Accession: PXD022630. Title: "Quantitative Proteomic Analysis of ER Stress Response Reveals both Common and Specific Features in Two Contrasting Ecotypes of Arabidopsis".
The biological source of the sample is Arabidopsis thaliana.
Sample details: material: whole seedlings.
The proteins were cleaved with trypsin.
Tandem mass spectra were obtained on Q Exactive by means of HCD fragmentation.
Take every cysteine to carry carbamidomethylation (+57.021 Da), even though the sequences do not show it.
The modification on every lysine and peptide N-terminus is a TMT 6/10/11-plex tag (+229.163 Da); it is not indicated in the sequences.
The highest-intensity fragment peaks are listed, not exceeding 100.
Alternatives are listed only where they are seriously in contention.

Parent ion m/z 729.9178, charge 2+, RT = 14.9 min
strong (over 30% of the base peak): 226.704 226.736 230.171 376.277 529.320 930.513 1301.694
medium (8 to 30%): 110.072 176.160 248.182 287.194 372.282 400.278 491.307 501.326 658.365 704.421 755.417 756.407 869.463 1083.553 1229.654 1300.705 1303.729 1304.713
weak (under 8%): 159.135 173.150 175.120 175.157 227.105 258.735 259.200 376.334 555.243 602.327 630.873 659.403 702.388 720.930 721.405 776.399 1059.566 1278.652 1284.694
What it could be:
- GLEPENVDK [confident, 99%]
Elemental formula: C58[13C]8H109N13[15N]2O21 | Precursor error: +5.4 ppm | Bond coverage: 7 of 8
Ion assignments:
* 227.105 = EP internal
* 230.171 = cleaved tag
* 259.200 = a1
* 287.194 = b1
* 372.282 = a2
* 376.277 = y1
* 400.278 = b2
* 491.307 = y2
* 501.326 = a3
* 529.320 = b3
* 555.243 = PENVD internal
* 704.421 = y4
* 721.405 = precursor-NH3^2+
* 755.417 = b5
* 869.463 = b6
* 930.513 = y6
* 1059.566 = y7
* 1083.553 = b8